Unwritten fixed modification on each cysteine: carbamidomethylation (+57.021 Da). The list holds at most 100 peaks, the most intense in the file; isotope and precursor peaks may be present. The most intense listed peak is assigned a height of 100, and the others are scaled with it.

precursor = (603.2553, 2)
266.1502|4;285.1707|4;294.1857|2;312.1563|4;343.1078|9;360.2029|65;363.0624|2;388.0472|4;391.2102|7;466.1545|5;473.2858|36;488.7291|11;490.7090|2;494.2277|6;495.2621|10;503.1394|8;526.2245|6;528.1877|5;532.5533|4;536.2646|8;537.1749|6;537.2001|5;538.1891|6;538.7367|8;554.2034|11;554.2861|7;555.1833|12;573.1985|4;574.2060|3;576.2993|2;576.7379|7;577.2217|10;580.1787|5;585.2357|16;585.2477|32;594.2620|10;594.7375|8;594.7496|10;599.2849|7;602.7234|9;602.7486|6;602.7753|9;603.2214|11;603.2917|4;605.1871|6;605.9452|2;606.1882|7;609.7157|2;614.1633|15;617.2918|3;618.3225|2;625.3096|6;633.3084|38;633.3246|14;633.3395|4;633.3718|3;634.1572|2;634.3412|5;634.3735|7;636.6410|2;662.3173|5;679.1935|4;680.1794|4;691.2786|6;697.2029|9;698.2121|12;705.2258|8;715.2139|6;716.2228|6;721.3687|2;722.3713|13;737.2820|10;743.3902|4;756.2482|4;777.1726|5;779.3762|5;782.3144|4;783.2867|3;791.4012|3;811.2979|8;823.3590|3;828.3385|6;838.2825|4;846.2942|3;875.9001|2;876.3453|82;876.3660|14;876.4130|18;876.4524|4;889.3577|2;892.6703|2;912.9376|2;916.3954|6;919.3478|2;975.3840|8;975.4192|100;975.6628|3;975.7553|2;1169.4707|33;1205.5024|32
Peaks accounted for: y7 (975.4192); y6 (876.3453); y3 (360.2029); y5 (633.3084); y4 (473.2858); p (1205.5024); b4-18 (555.1833); p-18^2 (594.2620); p-17^2 (594.7375); y8^2 (538.7367); int(VY(+79.97)C) (503.1394); b5-18 (715.2139); y2-18 (285.1707); b3-18 (312.1563); b4 (573.1985)
Proposed peptides:
#1 ETVY(+79.97)CIGQR, 0.99
Mods: phosphorylation on Y4; Calculated monoisotopic mass: 1204.4948 Da; Error: +1.1 ppm; Explained intensity: 43%; Bonds covered: 6 of 8; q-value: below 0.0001; From protein: SH2/SH3 adapter protein NCK1 (NCK1, P16333); Protein's organism: Homo sapiens; Precursor neutral mass: 1204.496 Da

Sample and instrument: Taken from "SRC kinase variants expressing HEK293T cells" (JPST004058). The specimen is from Homo sapiens. The proteins had been digested by trypsin.